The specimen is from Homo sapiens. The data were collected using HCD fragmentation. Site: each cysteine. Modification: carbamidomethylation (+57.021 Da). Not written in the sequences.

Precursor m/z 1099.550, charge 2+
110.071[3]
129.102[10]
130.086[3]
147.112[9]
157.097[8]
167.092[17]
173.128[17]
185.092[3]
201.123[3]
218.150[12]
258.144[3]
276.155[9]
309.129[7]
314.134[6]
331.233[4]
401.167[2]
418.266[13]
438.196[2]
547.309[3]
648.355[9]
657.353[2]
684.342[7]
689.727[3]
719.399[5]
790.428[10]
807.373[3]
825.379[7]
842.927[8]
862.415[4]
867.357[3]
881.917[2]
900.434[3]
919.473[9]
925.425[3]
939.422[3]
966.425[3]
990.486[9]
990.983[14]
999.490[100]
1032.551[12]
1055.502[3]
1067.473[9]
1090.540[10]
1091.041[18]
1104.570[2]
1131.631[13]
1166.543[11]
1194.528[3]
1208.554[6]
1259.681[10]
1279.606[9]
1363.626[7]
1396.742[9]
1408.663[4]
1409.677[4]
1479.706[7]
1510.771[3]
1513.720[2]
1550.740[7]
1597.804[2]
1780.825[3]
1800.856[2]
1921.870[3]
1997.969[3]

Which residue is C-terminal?
K = lysine.

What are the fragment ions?
147.112 [y1], 218.150 [y2], 331.233 [y3], 418.266 [y4], 547.309 [y5], 648.355 [y6], 719.399 [y7], 790.428 [y8], 919.473 [y9], 1032.551 [y10], 1131.631 [y11], 1259.681 [y12], 1396.742 [y13], 1510.771 [y14], 1597.804 [y15], 842.927 [y16^2], 900.434 [y17^2], 1997.969 [y19], 999.490 [y19^2], 201.123 [b2], 939.422 [b9], 1067.473 [b10], 1166.543 [b11], 1408.663 [b13], 1479.706 [b14], 1550.740 [b15], 1780.825 [b17], 990.983 [b19^2], 129.102 [y1-H2O], 130.086 [y1-NH3], 990.486 [y19-H2O^2], 881.917 [b17-H2O^2], 925.425 [b18-H2O^2], 173.128 [a2], 1090.540 [precursor-H2O^2], 1091.041 [precursor-NH3^2], 314.134 [int(PTD)], 401.167 [int(PTDS)], 110.071 [Imm-H], 1409.677 [b13 iso1]

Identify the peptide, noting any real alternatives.
SIPTDSSNHQVLEAATESLAK, very high

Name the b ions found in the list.
b2, b9, b10, b11, b13, b14, b15, b17 and b19.

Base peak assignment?
m/z 999.490 is y19^2: the last 19 residues (PTDSSNHQVLEAATESLAK), charge 2+.

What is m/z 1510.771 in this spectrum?
The ion observed at m/z 1510.771 is y14. It represents the last 14 residues (NHQVLEAATESLAK), charge 1+.

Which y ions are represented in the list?
y1, y2, y3, y4, y5, y6, y7, y8, y9, y10, y11, y12, y13, y14, y15, y16, y17 and y19.